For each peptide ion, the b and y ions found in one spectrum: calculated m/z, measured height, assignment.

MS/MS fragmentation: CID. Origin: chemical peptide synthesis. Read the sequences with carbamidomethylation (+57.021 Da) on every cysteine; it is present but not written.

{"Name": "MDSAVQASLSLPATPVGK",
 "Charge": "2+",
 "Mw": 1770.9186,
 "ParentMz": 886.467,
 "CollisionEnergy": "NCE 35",
 "msms": [[303.203, 0.5, "y(3)"], [334.107, 0.4, "b(3)"], [400.255, 21.4, "y(4)"], [405.144, 1.0, "b(4)"], [501.303, 5.6, "y(5)"], [504.212, 4.9, "b(5)"], [572.340, 2.0, "y(6)"], [632.271, 4.1, "b(6)"], [634.864, 0.6, "y(13) 2+"], [669.393, 100.0, "y(7)"], [684.398, 1.3, "y(14) 2+"], [703.308, 9.6, "b(7)"], [763.433, 1.7, "y(16) 2+"], [782.477, 18.7, "y(8)"], [790.340, 4.7, "b(8)"], [869.509, 36.1, "y(9)"], [903.424, 8.2, "b(9)"], [982.593, 9.6, "y(10)"], [990.456, 7.8, "b(10)"], [1069.625, 23.6, "y(11)"], [1103.540, 22.6, "b(11)"], [1140.662, 15.3, "y(12)"], [1200.593, 0.3, "b(12)"], [1268.721, 17.1, "y(13)"], [1271.630, 2.3, "b(13)"], [1367.789, 2.4, "y(14)"], [1372.678, 11.8, "b(14)"], [1438.826, 0.5, "y(15)"], [1469.730, 0.2, "b(15)"], [1625.820, 1.3, "b(17)"], [1640.885, 0.2, "y(17)"]]}

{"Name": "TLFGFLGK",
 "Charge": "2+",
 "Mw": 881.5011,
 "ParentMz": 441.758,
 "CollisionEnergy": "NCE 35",
 "msms": [[147.113, 0.1, "y(1)"], [204.134, 1.2, "y(2)"], [215.139, 28.8, "b(2)"], [232.647, 0.1, "y(4) 2+"], [261.158, 0.1, "y(5) 2+"], [317.218, 2.3, "y(3)"], [334.692, 2.0, "y(6) 2+"], [362.207, 4.6, "b(3)"], [391.234, 0.6, "y(7) 2+"], [419.229, 0.5, "b(4)"], [464.287, 0.7, "y(4)"], [521.308, 8.9, "y(5)"], [566.297, 0.4, "b(5)"], [668.377, 100.0, "y(6)"], [679.381, 0.9, "b(6)"], [736.403, 0.3, "b(7)"], [781.461, 0.4, "y(7)"]]}

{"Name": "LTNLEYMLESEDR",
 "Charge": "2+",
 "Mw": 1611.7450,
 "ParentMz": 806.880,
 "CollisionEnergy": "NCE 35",
 "msms": [[290.146, 6.8, "y(2)"], [329.182, 7.5, "b(3)"], [419.188, 8.9, "y(3)"], [440.197, 2.5, "y(7) 2+"], [442.266, 11.3, "b(4)"], [506.221, 61.3, "y(4)"], [571.309, 21.4, "b(5)"], [586.250, 1.3, "y(9) 2+"], [635.263, 56.4, "y(5)"], [642.792, 0.4, "y(10) 2+"], [699.814, 12.5, "y(11) 2+"], [734.372, 19.2, "b(6)"], [748.347, 54.3, "y(6)"], [750.338, 5.6, "y(12) 2+"], [865.412, 18.3, "b(7)"], [879.388, 61.1, "y(7)"], [978.496, 21.9, "b(8)"], [1042.451, 100.0, "y(8)"], [1107.539, 29.7, "b(9)"], [1171.494, 62.4, "y(9)"], [1194.571, 6.1, "b(10)"], [1284.578, 13.0, "y(10)"], [1323.614, 2.4, "b(11)"], [1398.621, 12.1, "y(11)"], [1438.641, 3.3, "b(12)"], [1499.668, 0.6, "y(12)"]]}

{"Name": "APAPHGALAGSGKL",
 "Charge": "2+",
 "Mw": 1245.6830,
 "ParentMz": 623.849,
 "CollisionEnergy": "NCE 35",
 "msms": [[240.134, 6.4, "b(3)"], [260.197, 6.0, "y(2)"], [317.218, 3.8, "y(3)"], [323.200, 2.4, "y(7) 2+"], [337.187, 6.4, "b(4)"], [358.198, 2.0, "b(8) 2+"], [387.229, 3.2, "y(9) 2+"], [404.250, 3.7, "y(4)"], [422.227, 4.3, "b(10) 2+"], [455.759, 38.5, "y(10) 2+"], [461.272, 31.0, "y(5)"], [474.246, 12.7, "b(5)"], [494.254, 20.1, "b(12) 2+"], [504.285, 45.4, "y(11) 2+"], [531.267, 21.3, "b(6)"], [532.309, 12.7, "y(6)"], [539.804, 39.1, "y(12) 2+"], [558.301, 100.0, "b(13) 2+"], [588.330, 44.3, "y(13) 2+"], [602.305, 35.6, "b(7)"], [645.393, 7.2, "y(7)"], [715.389, 21.1, "b(8)"], [716.430, 6.2, "y(8)"], [773.452, 20.3, "y(9)"], [786.426, 16.1, "b(9)"], [843.447, 8.6, "b(10)"], [910.510, 6.4, "y(10)"], [930.479, 16.8, "b(11)"], [987.501, 23.3, "b(12)"], [1007.563, 33.5, "y(11)"], [1078.600, 13.8, "y(12)"], [1115.596, 1.1, "b(13)"]]}

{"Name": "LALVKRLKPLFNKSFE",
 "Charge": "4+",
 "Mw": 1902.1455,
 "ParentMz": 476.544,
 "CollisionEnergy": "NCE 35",
 "msms": [[148.060, 9.2, "y(1)"], [185.128, 28.7, "b(2)"], [263.192, 2.1, "b(5) 2+"], [265.525, 1.2, "b(7) 3+"], [295.129, 6.0, "y(2)"], [298.213, 4.2, "b(3)"], [308.224, 1.5, "b(8) 3+"], [341.242, 5.9, "b(6) 2+"], [378.269, 5.5, "b(10) 3+"], [382.161, 4.8, "y(3)"], [386.187, 4.3, "y(6) 2+"], [397.281, 4.0, "b(4)"], [408.233, 5.5, "y(10) 3+"], [427.292, 15.8, "b(11) 3+"], [442.729, 0.9, "y(7) 2+"], [460.266, 27.5, "y(11) 3+"], [461.832, 23.2, "b(8) 2+"], [465.306, 22.9, "b(12) 3+"], [491.256, 18.0, "y(8) 2+"], [502.965, 14.3, "y(12) 3+"], [508.005, 11.3, "b(13) 3+"], [510.256, 17.3, "y(4)"], [510.358, 17.3, "b(9) 2+"], [535.987, 62.1, "y(13) 3+"], [537.015, 21.3, "b(14) 3+"], [555.303, 6.0, "y(9) 2+"], [566.900, 3.7, "b(10) 2+"], [573.682, 9.4, "y(14) 3+"], [586.038, 100.0, "b(15) 3+"], [611.845, 4.7, "y(10) 2+"], [624.299, 16.0, "y(5)"], [640.434, 18.1, "b(11) 2+"], [681.477, 1.6, "b(6)"], [689.896, 3.0, "y(11) 2+"], [697.456, 3.4, "b(12) 2+"], [753.943, 8.8, "y(12) 2+"], [761.503, 9.4, "b(13) 2+"], [771.367, 13.0, "y(6)"], [794.561, 0.9, "b(7)"], [803.477, 14.4, "y(13) 2+"], [878.553, 0.2, "b(15) 2+"], [884.451, 1.8, "y(7)"], [895.538, 0.1, "y(15) 2+"], [922.656, 0.7, "b(8)"], [981.504, 9.2, "y(8)"], [1019.709, 0.1, "b(9)"]]}

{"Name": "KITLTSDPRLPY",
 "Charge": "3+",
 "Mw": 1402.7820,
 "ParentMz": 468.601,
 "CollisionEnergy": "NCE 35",
 "msms": [[172.121, 0.1, "b(3) 2+"], [182.081, 4.8, "y(1)"], [228.663, 0.2, "b(4) 2+"], [242.186, 10.2, "b(2)"], [279.134, 25.9, "y(2)"], [279.186, 25.9, "b(5) 2+"], [322.703, 0.9, "b(6) 2+"], [323.190, 100.0, "y(5) 2+"], [343.234, 10.5, "b(3)"], [380.216, 27.0, "b(7) 2+"], [380.703, 33.2, "y(6) 2+"], [392.218, 3.8, "y(3)"], [424.219, 16.1, "y(7) 2+"], [428.742, 1.5, "b(8) 2+"], [456.318, 49.6, "b(4)"], [474.743, 2.1, "y(8) 2+"], [506.793, 7.8, "b(9) 2+"], [531.285, 3.2, "y(9) 2+"], [548.319, 2.8, "y(4)"], [557.366, 20.3, "b(5)"], [563.335, 39.8, "b(10) 2+"], [581.809, 2.2, "y(10) 2+"], [611.861, 23.2, "b(11) 2+"], [638.351, 2.4, "y(11) 2+"], [644.398, 12.8, "b(6)"], [645.372, 90.3, "y(5)"], [759.425, 33.0, "b(7)"], [760.399, 23.5, "y(6)"], [847.431, 4.5, "y(7)"], [856.477, 0.1, "b(8)"], [948.479, 0.1, "y(8)"], [1061.563, 0.1, "y(9)"], [1222.715, 0.1, "b(11)"]]}

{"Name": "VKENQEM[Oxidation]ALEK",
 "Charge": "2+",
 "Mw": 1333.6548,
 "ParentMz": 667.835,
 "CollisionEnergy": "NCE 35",
 "msms": [[228.171, 11.1, "b(2)"], [276.155, 10.3, "y(2)"], [304.160, 0.6, "y(5) 2+"], [357.213, 15.4, "b(3)"], [389.239, 9.4, "y(3)"], [438.200, 1.9, "b(7) 2+"], [460.277, 15.5, "y(4)"], [471.256, 8.6, "b(4)"], [489.732, 1.3, "y(8) 2+"], [530.261, 2.2, "b(9) 2+"], [554.253, 3.7, "y(9) 2+"], [594.782, 10.9, "b(10) 2+"], [599.315, 10.0, "b(5)"], [607.312, 33.9, "y(5)"], [618.300, 77.9, "y(10) 2+"], [728.357, 15.5, "b(6)"], [736.355, 24.0, "y(6)"], [864.413, 13.9, "y(7)"], [875.393, 5.3, "b(7)"], [946.430, 8.0, "b(8)"], [978.456, 51.9, "y(8)"], [1059.514, 25.5, "b(9)"], [1107.499, 100.0, "y(9)"], [1188.557, 31.8, "b(10)"], [1235.594, 0.6, "y(10)"]]}

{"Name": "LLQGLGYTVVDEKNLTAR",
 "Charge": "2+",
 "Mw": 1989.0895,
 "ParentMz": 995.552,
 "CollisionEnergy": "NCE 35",
 "msms": [[347.204, 9.3, "y(3)"], [355.234, 2.6, "b(3)"], [412.255, 6.3, "b(4)"], [460.288, 10.7, "y(4)"], [523.285, 1.7, "y(9) 2+"], [525.340, 7.8, "b(5)"], [572.820, 3.3, "y(10) 2+"], [574.331, 31.8, "y(5)"], [582.361, 4.7, "b(6)"], [623.344, 4.1, "y(11) 2+"], [702.426, 30.7, "y(6)"], [745.424, 9.8, "b(7)"], [765.912, 5.8, "b(14) 2+"], [789.928, 7.5, "y(14) 2+"], [822.454, 3.6, "b(15) 2+"], [831.468, 100.0, "y(7)"], [846.472, 9.3, "b(8)"], [872.978, 4.0, "b(16) 2+"], [908.496, 3.0, "b(17) 2+"], [939.010, 6.6, "y(17) 2+"], [945.540, 14.1, "b(9)"], [946.495, 81.1, "y(8)"], [1044.609, 9.4, "b(10)"], [1045.564, 94.1, "y(9)"], [1144.632, 42.8, "y(10)"], [1159.636, 17.0, "b(11)"], [1245.680, 69.9, "y(11)"], [1288.678, 6.4, "b(12)"], [1408.743, 26.5, "y(12)"], [1416.773, 2.7, "b(13)"], [1465.765, 65.4, "y(13)"], [1530.816, 2.8, "b(14)"], [1578.849, 2.5, "y(14)"], [1635.870, 5.8, "y(15)"], [1643.900, 2.9, "b(15)"], [1744.948, 1.5, "b(16)"], [1763.929, 0.2, "y(16)"], [1815.985, 1.3, "b(17)"]]}

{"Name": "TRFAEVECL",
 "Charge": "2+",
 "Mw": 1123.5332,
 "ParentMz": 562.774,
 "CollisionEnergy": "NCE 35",
 "msms": [[258.156, 7.9, "b(2)"], [292.133, 45.6, "y(2)"], [303.156, 0.1, "b(5) 2+"], [352.690, 1.1, "b(6) 2+"], [405.224, 2.1, "b(3)"], [417.211, 10.7, "b(7) 2+"], [421.175, 30.2, "y(3)"], [476.262, 14.7, "b(4)"], [497.227, 100.0, "b(8) 2+"], [512.250, 0.2, "y(8) 2+"], [520.244, 21.8, "y(4)"], [605.304, 37.1, "b(5)"], [649.286, 7.0, "y(5)"], [704.373, 73.3, "b(6)"], [720.323, 1.4, "y(6)"], [833.415, 72.6, "b(7)"], [867.392, 10.7, "y(7)"], [993.446, 12.5, "b(8)"], [1023.493, 0.1, "y(8)"]]}

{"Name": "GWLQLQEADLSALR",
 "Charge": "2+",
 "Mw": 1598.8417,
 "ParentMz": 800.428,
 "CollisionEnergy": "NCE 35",
 "msms": [[244.108, 12.7, "b(2)"], [288.203, 9.8, "y(2)"], [357.192, 17.1, "b(3)"], [359.240, 25.4, "y(3)"], [373.214, 0.5, "y(7) 2+"], [437.735, 0.4, "y(8) 2+"], [446.272, 60.4, "y(4)"], [485.251, 9.8, "b(4)"], [501.764, 0.5, "y(9) 2+"], [558.306, 0.8, "y(10) 2+"], [559.356, 30.1, "y(5)"], [598.335, 40.7, "b(5)"], [622.336, 15.0, "y(11) 2+"], [674.383, 46.2, "y(6)"], [678.878, 60.1, "y(12) 2+"], [726.393, 25.9, "b(6)"], [745.420, 58.3, "y(7)"], [771.917, 9.2, "y(13) 2+"], [855.436, 25.8, "b(7)"], [874.463, 84.9, "y(8)"], [926.473, 24.2, "b(8)"], [1002.521, 100.0, "y(9)"], [1041.500, 18.3, "b(9)"], [1115.605, 73.1, "y(10)"], [1154.584, 45.6, "b(10)"], [1241.616, 25.2, "b(11)"], [1243.664, 34.5, "y(11)"], [1312.653, 7.3, "b(12)"], [1356.748, 4.5, "y(12)"], [1425.737, 13.5, "b(13)"]]}

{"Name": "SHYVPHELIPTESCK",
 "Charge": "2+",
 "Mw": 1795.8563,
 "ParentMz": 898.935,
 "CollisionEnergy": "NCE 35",
 "msms": [[307.143, 0.8, "y(2)"], [388.162, 30.2, "b(3)"], [394.175, 2.9, "y(3)"], [425.696, 0.5, "b(7) 2+"], [474.247, 0.1, "y(8) 2+"], [482.238, 0.2, "b(8) 2+"], [487.230, 21.4, "b(4)"], [523.218, 1.2, "y(4)"], [584.283, 1.1, "b(5)"], [587.306, 0.6, "b(10) 2+"], [607.298, 1.4, "y(10) 2+"], [624.266, 0.9, "y(5)"], [655.824, 6.1, "y(11) 2+"], [702.351, 0.6, "b(12) 2+"], [705.358, 1.4, "y(12) 2+"], [721.319, 50.8, "y(6)"], [721.342, 50.8, "b(6)"], [786.890, 8.2, "y(13) 2+"], [834.403, 13.9, "y(7)"], [850.384, 4.7, "b(7)"], [855.419, 5.3, "y(14) 2+"], [947.487, 6.8, "y(8)"], [963.468, 6.0, "b(8)"], [1076.529, 46.8, "y(9)"], [1076.552, 46.8, "b(9)"], [1173.605, 0.5, "b(10)"], [1213.588, 4.3, "y(10)"], [1274.653, 0.5, "b(11)"], [1310.641, 100.0, "y(11)"], [1403.695, 5.1, "b(12)"], [1409.709, 13.4, "y(12)"], [1490.727, 0.6, "b(13)"], [1572.773, 6.1, "y(13)"], [1650.758, 0.6, "b(14)"]]}

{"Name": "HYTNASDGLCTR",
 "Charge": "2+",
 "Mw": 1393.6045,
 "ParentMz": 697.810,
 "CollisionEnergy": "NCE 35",
 "msms": [[276.167, 1.5, "y(2)"], [301.130, 59.9, "b(2)"], [361.169, 0.5, "y(6) 2+"], [395.162, 0.1, "b(7) 2+"], [402.177, 3.4, "b(3)"], [436.197, 6.1, "y(3)"], [440.203, 0.1, "y(8) 2+"], [480.215, 0.4, "b(9) 2+"], [497.225, 0.5, "y(9) 2+"], [516.220, 2.8, "b(4)"], [547.748, 0.4, "y(10) 2+"], [549.281, 1.7, "y(4)"], [560.230, 0.6, "b(10) 2+"], [587.257, 8.6, "b(5)"], [606.303, 51.9, "y(5)"], [674.289, 3.6, "b(6)"], [721.330, 8.4, "y(6)"], [789.316, 22.8, "b(7)"], [808.362, 24.0, "y(7)"], [846.338, 1.0, "b(8)"], [879.399, 12.4, "y(8)"], [959.422, 4.8, "b(9)"], [993.442, 25.3, "y(9)"], [1094.490, 100.0, "y(10)"], [1119.452, 1.5, "b(10)"], [1220.500, 0.9, "b(11)"], [1257.553, 19.5, "y(11)"]]}

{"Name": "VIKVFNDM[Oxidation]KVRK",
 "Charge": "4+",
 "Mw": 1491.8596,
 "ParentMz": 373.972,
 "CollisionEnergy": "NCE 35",
 "msms": [[134.766, 0.4, "y(3) 3+"], [147.113, 2.7, "y(1)"], [152.111, 0.1, "y(2) 2+"], [171.131, 0.7, "b(3) 2+"], [201.645, 0.4, "y(3) 2+"], [213.160, 5.0, "b(2)"], [226.476, 1.6, "y(5) 3+"], [265.692, 1.1, "y(4) 2+"], [294.199, 1.6, "b(5) 2+"], [303.214, 1.5, "y(2)"], [339.210, 31.1, "y(5) 2+"], [341.255, 4.1, "b(3)"], [351.221, 2.5, "b(6) 2+"], [351.855, 1.9, "y(8) 3+"], [384.878, 2.7, "y(9) 3+"], [396.723, 4.2, "y(6) 2+"], [402.282, 2.3, "y(3)"], [408.734, 6.8, "b(7) 2+"], [427.576, 77.7, "y(10) 3+"], [440.323, 2.7, "b(4)"], [449.592, 4.4, "b(11) 3+"], [453.745, 11.7, "y(7) 2+"], [465.271, 100.0, "y(11) 3+"], [482.252, 2.4, "b(8) 2+"], [527.279, 6.4, "y(8) 2+"], [530.377, 0.7, "y(4)"], [546.299, 0.7, "b(9) 2+"], [576.813, 28.7, "y(9) 2+"], [587.392, 1.0, "b(5)"], [640.861, 1.6, "y(10) 2+"], [677.413, 0.4, "y(5)"], [701.434, 0.5, "b(6)"], [792.440, 0.1, "y(6)"], [816.461, 0.3, "b(7)"]]}

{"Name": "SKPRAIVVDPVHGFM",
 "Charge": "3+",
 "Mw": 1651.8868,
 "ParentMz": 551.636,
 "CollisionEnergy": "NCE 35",
 "msms": [[150.058, 0.1, "y(1)"], [157.097, 0.1, "b(3) 2+"], [216.134, 4.5, "b(2)"], [235.148, 0.8, "b(4) 2+"], [246.107, 0.1, "y(4) 2+"], [297.127, 2.4, "y(2)"], [313.187, 2.0, "b(3)"], [327.208, 2.8, "b(6) 2+"], [344.168, 4.4, "y(6) 2+"], [354.148, 1.6, "y(3)"], [376.742, 10.5, "b(7) 2+"], [401.681, 1.8, "y(7) 2+"], [426.277, 8.8, "b(8) 2+"], [451.215, 2.4, "y(8) 2+"], [469.288, 3.7, "b(4)"], [483.790, 25.9, "b(9) 2+"], [491.207, 5.9, "y(4)"], [500.750, 1.6, "y(9) 2+"], [540.325, 4.9, "b(5)"], [557.292, 0.5, "y(10) 2+"], [581.851, 3.4, "b(11) 2+"], [590.276, 0.7, "y(5)"], [650.380, 6.1, "b(12) 2+"], [653.409, 5.4, "b(6)"], [678.891, 11.2, "b(13) 2+"], [687.328, 25.4, "y(6)"], [719.387, 100.0, "y(13) 2+"], [752.425, 31.1, "b(14) 2+"], [752.478, 31.1, "b(7)"], [783.435, 0.4, "y(14) 2+"], [802.355, 12.2, "y(7)"], [851.546, 2.6, "b(8)"], [901.424, 6.5, "y(8)"], [966.573, 1.8, "b(9)"], [1000.492, 1.4, "y(9)"], [1063.626, 0.1, "b(10)"], [1113.576, 0.1, "y(10)"], [1162.694, 0.3, "b(11)"], [1184.613, 0.1, "y(11)"]]}